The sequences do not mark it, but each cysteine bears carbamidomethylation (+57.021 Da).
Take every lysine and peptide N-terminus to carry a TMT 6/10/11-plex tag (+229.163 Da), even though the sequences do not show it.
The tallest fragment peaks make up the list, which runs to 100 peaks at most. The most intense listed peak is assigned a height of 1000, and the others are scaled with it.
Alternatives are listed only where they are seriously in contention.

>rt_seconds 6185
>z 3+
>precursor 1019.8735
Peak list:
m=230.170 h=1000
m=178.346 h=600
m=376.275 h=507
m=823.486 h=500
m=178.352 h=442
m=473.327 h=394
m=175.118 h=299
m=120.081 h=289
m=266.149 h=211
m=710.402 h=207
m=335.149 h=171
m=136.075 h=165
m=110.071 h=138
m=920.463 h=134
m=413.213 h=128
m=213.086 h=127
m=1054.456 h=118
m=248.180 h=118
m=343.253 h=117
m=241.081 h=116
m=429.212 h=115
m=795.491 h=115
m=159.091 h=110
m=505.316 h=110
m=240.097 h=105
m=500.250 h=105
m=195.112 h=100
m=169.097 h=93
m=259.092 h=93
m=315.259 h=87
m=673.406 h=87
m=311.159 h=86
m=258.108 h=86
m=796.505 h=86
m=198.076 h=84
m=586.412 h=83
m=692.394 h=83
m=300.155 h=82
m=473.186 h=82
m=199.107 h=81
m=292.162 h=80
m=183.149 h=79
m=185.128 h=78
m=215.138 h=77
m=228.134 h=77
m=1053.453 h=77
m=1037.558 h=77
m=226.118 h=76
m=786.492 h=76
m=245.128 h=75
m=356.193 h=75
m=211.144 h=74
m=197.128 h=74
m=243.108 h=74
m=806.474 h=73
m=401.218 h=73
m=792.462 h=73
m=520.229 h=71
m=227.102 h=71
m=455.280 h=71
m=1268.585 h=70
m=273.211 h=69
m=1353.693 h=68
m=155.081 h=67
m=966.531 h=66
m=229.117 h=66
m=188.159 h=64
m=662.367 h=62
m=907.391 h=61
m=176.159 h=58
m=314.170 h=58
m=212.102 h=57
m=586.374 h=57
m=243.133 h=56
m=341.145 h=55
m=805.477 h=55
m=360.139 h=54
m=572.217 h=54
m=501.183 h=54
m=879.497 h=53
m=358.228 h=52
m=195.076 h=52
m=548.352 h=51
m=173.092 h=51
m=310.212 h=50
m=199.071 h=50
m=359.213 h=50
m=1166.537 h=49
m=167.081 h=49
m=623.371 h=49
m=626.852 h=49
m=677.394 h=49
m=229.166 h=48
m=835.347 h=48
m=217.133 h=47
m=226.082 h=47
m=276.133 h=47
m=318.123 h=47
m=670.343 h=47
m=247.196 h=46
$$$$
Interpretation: GPAPASLPPAYALELLTIFAWEQGCR
Match confidence: 0.90
Mods: only the fixed ones
Molecular formula: C139[13C]4H218N33[15N]O38S
Precursor error: -0.3 ppm
Bond coverage: 10 of 25
Protein match: 2'-5'-oligoadenylate synthase 3 (OAS3, Q9Y6K5)
Species: Homo sapiens
Residues whose order the peaks leave open: G1-A3, P4-A5, P8-T17, F19-A20, W21-E22, Q23-G24
Ions assigned: 120.081 = immonium F, 136.075 = immonium Y, 159.091 = immonium W, 175.118 = y1+, 230.170 = cleaved tag, 266.149 = internal PAP, 314.170 = internal ALE, 318.123 = y2-NH3+, 335.149 = y2+, 429.212 = internal PPAY, 455.280 = b3+, 500.250 = internal PPAYA, 520.229 = y4+, 623.371 = b5+, 692.394 = b6-H2O+, 710.402 = b6+, 795.491 = a7+, 805.477 = b7-H2O+, 823.486 = b7+, 835.347 = y6+, 1053.453 = y8+, 1166.537 = y9+

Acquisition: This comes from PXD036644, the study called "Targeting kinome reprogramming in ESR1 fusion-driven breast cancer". Species in the dataset: Homo sapiens and Mus musculus. Recorded for this sample: material: patient-derived xenograft tumor; clinical group: ER-positive breast cancer; fraction: 05. Protease: trypsin. Instrument = LTQ Orbitrap; fragmentation = HCD.